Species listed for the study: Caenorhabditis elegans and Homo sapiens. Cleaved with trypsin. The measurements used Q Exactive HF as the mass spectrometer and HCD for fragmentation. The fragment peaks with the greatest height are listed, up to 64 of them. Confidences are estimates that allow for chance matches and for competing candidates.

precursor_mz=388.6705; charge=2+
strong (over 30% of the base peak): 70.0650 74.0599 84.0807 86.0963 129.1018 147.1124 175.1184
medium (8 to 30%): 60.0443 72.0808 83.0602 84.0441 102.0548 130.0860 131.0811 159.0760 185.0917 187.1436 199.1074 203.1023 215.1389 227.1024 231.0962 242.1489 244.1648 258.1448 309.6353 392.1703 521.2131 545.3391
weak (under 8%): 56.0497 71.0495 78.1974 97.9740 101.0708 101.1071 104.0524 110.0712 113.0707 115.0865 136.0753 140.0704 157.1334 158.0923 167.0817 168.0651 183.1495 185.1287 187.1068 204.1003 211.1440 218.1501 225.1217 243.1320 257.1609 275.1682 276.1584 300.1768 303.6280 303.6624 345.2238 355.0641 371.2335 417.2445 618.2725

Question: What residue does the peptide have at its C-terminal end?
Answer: Arginine, i.e. R.

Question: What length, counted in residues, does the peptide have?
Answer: 7 residues in total.

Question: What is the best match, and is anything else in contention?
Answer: ASPEGC[+57.0215]R
Estimated probability: 90%

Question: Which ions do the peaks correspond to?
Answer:
60.0443: S immonium
70.0650: P immonium
84.0441: E-H2O immonium
102.0548: E immonium
131.0811: a2
158.0923: y1-NH3
159.0760: b2
175.1184: y1
309.6353: y5^2+
392.1703: y3
521.2131: y4

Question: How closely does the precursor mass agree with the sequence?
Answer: The computed m/z is 388.6714; the error is therefore -2.4 ppm.

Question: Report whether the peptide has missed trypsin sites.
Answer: It has none.